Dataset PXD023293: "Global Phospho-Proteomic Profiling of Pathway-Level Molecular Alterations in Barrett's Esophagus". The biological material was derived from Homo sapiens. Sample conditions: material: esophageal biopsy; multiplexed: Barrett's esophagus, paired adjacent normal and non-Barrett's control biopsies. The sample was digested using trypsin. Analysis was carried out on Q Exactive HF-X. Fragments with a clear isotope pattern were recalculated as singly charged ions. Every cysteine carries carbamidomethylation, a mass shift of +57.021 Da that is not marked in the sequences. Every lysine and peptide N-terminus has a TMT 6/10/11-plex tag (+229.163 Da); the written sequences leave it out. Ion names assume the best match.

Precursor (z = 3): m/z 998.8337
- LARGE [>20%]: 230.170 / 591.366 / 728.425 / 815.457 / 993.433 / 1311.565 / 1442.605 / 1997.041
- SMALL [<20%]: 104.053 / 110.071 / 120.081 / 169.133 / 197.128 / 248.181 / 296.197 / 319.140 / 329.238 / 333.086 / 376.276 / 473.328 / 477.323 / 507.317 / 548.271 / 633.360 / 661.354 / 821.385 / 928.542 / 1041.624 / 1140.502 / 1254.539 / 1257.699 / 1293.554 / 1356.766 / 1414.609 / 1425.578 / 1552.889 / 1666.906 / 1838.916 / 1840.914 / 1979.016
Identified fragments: y1 = 376.28, y2 = 477.32, y3 = 591.37, y4 = 728.43, y5 = 815.46, y6 = 928.54, y7 = 1041.62, y9 = 1257.70, y10 = 1356.77, y12 = 1552.89, b3 = 548.27, b4 = 661.35, b5 = 821.39, b7 = 993.43, b8 = 1140.50, b9 = 1254.54, b10 = 1311.57, b11 = 1442.61, y13-NH3 = 1666.91, b10-H2O = 1293.55, b11-NH3 = 1425.58, a4 = 633.36, a11 = 1414.61, int(PV-CO) = 169.13, int(PV) = 197.13, int(PVV) = 296.20, int(FNG) = 319.14, int(CGD) = 333.09, immonium M = 104.05, immonium H = 110.07, immonium F = 120.08, whole tag = 230.17
Call: TCGLCGDFNGMPVVSELLSHNTK - almost certain, 99%
Mods: only the fixed ones
Share of listed intensity explained: 82%
Backbone bonds with an ion: 17 of 22
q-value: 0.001
Protein's organism: Homo sapiens
Precursor neutral mass: 2993.479 Da